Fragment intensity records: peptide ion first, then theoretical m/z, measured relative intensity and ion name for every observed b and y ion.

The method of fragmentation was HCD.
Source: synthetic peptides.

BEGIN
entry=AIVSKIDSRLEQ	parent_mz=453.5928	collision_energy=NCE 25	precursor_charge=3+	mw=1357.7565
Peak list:
147.076,3 = y(1)
185.128,10 = b(2)
276.119,1 = y(2)
284.197,1 = b(3)
494.775,9 = y(8)++
538.291,20 = y(9)++
545.304,1 = y(4)
587.825,100 = y(10)++
606.851,1 = b(11)++
632.336,4 = y(5)
644.367,5 = y(11)++
747.363,9 = y(6)
860.447,11 = y(7)
988.542,1 = y(8)
1075.574,1 = y(9)
END

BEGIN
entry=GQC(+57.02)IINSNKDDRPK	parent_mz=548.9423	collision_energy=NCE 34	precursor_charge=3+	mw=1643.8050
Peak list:
186.087,57 = b(2)
244.166,13 = y(2)
346.118,22 = b(3)
379.711,2 = y(6)++
400.267,29 = y(3)
436.733,7 = y(7)++
480.249,20 = y(8)++
515.294,44 = y(4)
537.270,69 = y(9)++
593.812,100 = y(10)++
630.321,40 = y(5)
650.354,55 = y(11)++
730.370,95 = y(12)++
758.416,18 = y(6)
872.458,18 = y(7)
959.490,35 = y(8)
1073.533,50 = y(9)
1186.617,30 = y(10)
END

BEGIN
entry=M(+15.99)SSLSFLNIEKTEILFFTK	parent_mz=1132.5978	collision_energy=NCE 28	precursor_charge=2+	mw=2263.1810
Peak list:
147.113,18 = y(1)
235.075,70 = b(2)
248.160,73 = y(2)
322.107,29 = b(3)
395.229,98 = y(3)
542.297,81 = y(4)
655.381,60 = y(5)
768.465,41 = y(6)
861.953,34 = b(15)++
915.506,65 = y(15)++
1009.502,38 = b(9)
1015.564,58 = y(17)++
1059.545,35 = b(18)++
1255.693,87 = y(10)
1368.777,60 = y(11)
1482.820,100 = y(12)
1595.904,67 = y(13)
1722.898,54 = b(15)
1742.973,46 = y(14)
END

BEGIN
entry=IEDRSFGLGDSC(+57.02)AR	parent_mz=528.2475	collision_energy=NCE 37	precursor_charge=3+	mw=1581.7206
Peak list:
175.119,21 = y(1)
203.597,1 = y(3)++
243.134,6 = b(2)
246.156,13 = y(2)
247.113,4 = y(4)++
301.151,1 = b(5)++
304.626,1 = y(5)++
358.161,1 = b(3)
403.196,1 = b(7)++
406.187,15 = y(3)
493.219,93 = y(4)
514.262,6 = b(4)
589.278,1 = b(11)++
601.294,6 = b(5)
608.246,26 = y(5)
613.291,23 = y(11)++
665.267,100 = y(6)
670.804,40 = y(12)++
735.326,65 = y(13)++
748.362,5 = b(6)
805.384,73 = b(7)
835.373,15 = y(8)
918.468,4 = b(8)
975.489,1 = b(9)
982.441,4 = y(9)
1069.473,6 = y(10)
1090.516,1 = b(10)
END

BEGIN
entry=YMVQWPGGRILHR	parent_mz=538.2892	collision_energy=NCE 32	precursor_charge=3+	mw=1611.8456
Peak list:
175.119,12 = y(1)
295.111,21 = b(2)
394.180,2 = b(3)
404.749,2 = y(7)++
453.275,29 = y(8)++
546.315,38 = y(9)++
610.344,54 = y(10)++
659.878,100 = y(11)++
725.398,31 = y(12)++
905.543,3 = y(8)
END